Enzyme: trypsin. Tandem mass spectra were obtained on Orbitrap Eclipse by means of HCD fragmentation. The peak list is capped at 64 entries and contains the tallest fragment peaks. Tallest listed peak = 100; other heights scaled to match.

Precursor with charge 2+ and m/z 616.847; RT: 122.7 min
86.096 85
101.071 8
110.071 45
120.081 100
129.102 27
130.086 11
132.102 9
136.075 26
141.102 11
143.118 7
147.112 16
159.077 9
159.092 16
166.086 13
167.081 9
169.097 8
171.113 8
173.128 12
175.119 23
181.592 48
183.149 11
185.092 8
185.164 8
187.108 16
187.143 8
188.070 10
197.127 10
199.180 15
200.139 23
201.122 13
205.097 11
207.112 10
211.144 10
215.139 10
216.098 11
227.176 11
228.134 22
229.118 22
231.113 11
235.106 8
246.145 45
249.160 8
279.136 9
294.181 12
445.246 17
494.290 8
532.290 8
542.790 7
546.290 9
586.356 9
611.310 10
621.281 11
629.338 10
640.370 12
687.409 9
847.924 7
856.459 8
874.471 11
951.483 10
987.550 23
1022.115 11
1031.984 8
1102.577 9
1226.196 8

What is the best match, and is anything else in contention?
  FSPLTTNLINL (0.99)

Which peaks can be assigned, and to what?
86.10 = imm L/I, 120.08 = imm F, 132.10 = y1, 207.11 = a2, 228.13 = y2-H2O, 229.12 = y2-NH3, 235.11 = b2, 246.15 = y2, 445.25 = b4, 546.29 = b5, 586.36 = y5, 629.34 = b6-H2O, 640.37 = internal-PLTTNL, 687.41 = y6, 856.46 = b8-H2O, 874.47 = b8, 987.55 = b9

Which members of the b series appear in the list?
b2, b4, b5, b8 and b9.

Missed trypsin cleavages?
None were missed.